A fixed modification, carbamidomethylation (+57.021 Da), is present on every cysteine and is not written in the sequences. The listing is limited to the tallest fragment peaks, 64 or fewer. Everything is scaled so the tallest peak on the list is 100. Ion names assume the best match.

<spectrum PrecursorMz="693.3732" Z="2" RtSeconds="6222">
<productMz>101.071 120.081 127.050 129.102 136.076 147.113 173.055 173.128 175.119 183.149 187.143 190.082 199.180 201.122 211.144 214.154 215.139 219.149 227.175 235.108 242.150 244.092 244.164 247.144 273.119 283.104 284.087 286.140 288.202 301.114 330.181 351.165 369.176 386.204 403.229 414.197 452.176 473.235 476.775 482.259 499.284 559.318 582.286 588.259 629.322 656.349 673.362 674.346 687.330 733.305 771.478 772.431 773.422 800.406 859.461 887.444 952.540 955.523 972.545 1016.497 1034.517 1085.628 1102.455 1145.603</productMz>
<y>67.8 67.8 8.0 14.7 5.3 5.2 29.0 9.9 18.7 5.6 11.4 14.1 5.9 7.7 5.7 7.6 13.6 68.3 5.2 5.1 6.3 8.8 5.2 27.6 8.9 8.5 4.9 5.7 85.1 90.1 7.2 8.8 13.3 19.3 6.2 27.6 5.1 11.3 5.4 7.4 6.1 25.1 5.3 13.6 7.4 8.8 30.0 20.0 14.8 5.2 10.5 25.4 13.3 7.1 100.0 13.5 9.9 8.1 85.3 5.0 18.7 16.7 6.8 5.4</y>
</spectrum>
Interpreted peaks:
ion	m/z
Imm-Q	101.071
b2	173.055
internal LS-CO	173.128
y1	175.119
internal IL-CO	199.180
internal LS	201.122
internal QI-CO	214.154
internal IL	227.175
internal QI	242.150
internal DQ	244.092
a3	273.119
b3-H2O	283.104
b3-NH3	284.087
y2	288.202
b3	301.114
y3-NH3	386.204
y3	403.229
b4	414.197
y5	559.318
y6	673.362
y7	772.431
y8	859.461
y9-NH3	955.523
y9	972.545
y10	1085.628
Possible peptides: {"GDQILSVNGVDLR": "99%"}
Modifications: none; Calculated monoisotopic mass: 1384.7310 Da; Intensity explained: 59%; Bonds covered: 10 of 12; Organism: Mus musculus; Residues the ladder does not order: G1-D2, G9-V10

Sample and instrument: Organism of origin: Mus musculus. Conditions of this sample: genotype: wild type. The protein sample was treated with trypsin for digestion. Instrument = Q Exactive Plus; fragmentation = HCD.